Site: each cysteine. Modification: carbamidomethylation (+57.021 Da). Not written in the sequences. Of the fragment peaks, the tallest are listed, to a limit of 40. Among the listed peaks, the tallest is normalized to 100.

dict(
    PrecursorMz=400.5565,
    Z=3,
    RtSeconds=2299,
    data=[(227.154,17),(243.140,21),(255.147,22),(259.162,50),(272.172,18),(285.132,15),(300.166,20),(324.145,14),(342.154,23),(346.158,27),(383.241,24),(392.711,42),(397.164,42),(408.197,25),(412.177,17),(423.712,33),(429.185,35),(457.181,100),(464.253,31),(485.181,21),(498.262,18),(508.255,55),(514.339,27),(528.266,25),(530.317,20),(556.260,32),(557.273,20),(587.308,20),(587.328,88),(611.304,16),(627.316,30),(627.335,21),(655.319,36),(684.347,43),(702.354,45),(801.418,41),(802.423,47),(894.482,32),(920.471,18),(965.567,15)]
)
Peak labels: 383.241 -> y3 +HVK; 530.317 -> y4 +F; 587.328 -> y5 +G; 702.354 -> y6 +D; 801.418 -> y7 +V; 300.166 -> b2 +LW; 684.347 -> y6-H2O; 392.711 -> y7-NH3^2; 272.172 -> a2; 342.154 -> GFH internal; 457.181 -> DGFH internal
Rank 1: LWVVDGFHVK
How sure: 0.99
Next best: none
Modifications: none; Formula: C59H86N14O13; Monoisotopic mass: 1198.6499 Da; Bond coverage: 6 of 9; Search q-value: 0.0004; Protein match: tRNA modification GTPase MnmE (mnmE, B8GW34); Neutral mass: 1198.648 Da; Order not shown by the fragments: L1-W2, H8-K10

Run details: Sample organism: Caulobacter vibrioides NA1000. Sample conditions: strain: NA1000; material: whole cells. enzyme=trypsin. Instrument = timsTOF Pro.